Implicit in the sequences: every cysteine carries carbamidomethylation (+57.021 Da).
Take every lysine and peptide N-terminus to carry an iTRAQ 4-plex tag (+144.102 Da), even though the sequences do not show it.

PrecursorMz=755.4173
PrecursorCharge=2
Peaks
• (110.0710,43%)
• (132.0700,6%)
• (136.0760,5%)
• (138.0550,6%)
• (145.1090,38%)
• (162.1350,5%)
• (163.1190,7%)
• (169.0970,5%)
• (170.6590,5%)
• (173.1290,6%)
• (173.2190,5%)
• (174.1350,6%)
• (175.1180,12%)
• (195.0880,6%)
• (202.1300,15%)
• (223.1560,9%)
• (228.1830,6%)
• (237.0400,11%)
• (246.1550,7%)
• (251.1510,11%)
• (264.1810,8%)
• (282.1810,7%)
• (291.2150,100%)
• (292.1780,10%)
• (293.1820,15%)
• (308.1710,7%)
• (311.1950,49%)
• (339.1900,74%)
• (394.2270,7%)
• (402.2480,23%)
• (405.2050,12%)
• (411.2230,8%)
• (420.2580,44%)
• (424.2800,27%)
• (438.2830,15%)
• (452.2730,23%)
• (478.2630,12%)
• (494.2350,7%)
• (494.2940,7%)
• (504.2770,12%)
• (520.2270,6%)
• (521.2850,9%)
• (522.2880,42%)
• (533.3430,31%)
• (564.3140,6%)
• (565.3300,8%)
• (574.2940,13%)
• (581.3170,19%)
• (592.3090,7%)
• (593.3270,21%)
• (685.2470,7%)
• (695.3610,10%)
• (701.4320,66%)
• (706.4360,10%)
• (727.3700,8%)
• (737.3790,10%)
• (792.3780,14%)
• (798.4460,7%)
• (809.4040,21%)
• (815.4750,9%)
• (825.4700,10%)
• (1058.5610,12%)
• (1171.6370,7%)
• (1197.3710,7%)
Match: GHLENNPALEK
Match confidence: 99%
Modified residues: only the fixed ones; Precursor error: +0.6 ppm; Species: Mus musculus; Precursor neutral mass: 1508.820 Da; Residues the ladder does not order: P7-A8
Fragment matches:
y1	291.2150
b2	339.1900
y5	701.4320
a2	311.1950
y2	420.2580
Imm-H	110.0710
tag ion	145.1090
y3	533.3430
a3	424.2800
b3	452.2730
y2-H2O	402.2480
b6	809.4040
b4	581.3170
b1	202.1300
b6-NH3	792.3780
b6^2	405.2050
y8	1058.5610
int(HL)	251.1510
b5	695.3610
int(HL-CO)	223.1560
y6	815.4750
int(PALE)	411.2230
y9	1171.6370
int(PAL)	282.1810
y6-NH3	798.4460
int(HLEN)	494.2350
a1	174.1350
int(PA)	169.0970

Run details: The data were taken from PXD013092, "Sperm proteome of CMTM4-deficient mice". The sample was obtained from Mus musculus. Digestion enzyme: trypsin. The mass spectrometer used for acquisition was Q Exactive.